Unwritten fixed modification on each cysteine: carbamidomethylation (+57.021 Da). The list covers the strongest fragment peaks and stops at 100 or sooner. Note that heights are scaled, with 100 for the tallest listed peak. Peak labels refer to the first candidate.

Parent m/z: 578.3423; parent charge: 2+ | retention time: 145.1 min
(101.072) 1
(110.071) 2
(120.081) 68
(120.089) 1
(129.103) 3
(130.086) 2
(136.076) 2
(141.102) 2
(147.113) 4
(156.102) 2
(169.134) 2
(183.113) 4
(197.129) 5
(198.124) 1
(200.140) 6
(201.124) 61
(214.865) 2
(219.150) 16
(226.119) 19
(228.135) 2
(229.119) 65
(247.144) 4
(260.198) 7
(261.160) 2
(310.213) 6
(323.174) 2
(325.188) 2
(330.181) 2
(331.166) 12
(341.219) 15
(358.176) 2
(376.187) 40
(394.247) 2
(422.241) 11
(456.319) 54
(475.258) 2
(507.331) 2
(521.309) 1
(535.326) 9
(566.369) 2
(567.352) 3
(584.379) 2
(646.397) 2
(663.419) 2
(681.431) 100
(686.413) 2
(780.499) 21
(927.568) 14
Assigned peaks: 147.113 y1 +K, 260.198 y2 +L, 456.319 y4 +PV, 584.379 y5 +Q, 681.431 y6 +P, 341.219 y6++, 780.499 y7 +V, 927.568 y8 +F, 229.119 b2 +DL, 376.187 b3 +F, 475.258 b4 +V, 129.103 y1-H2O, 130.086 y1-NH3, 567.352 y5-NH3, 358.176 b3-H2O, 201.124 a2, 169.134 int(VP-CO), 197.129 int(VP), 198.124 int(PQ-CO), 219.150 int(FV-CO), 226.119 int(PQ), 247.144 int(FV), 261.160 int(LF), 310.213 int(PVL), 323.174 int(PQP), 325.188 int(VPQ), 422.241 int(VPQP), 535.326 int(PQPVL), 101.072 Imm-Q, 120.081 Imm-F
Interpretation: DLFVPQPVLK
Chance of being right: 0.99
Other candidates: none close
PTMs: none | Calculated mass: 1154.6699 Da | Precursor error: +0.1 ppm | Share of listed intensity explained: 92% | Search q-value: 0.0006 | Source protein: ATP-dependent RNA helicase (DDX24, A0A8V0Z289) | Location: 210-219 | Measured neutral mass: 1154.670 Da | Stretches of unproven order: D1-L2, P7-V8

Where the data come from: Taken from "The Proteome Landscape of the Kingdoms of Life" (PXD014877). Recorded for this sample: organism: Gallus gallus; fraction: high-pH fraction 7. The proteins were cleaved with trypsin. MS2 spectra: HCD, acquired on Q Exactive.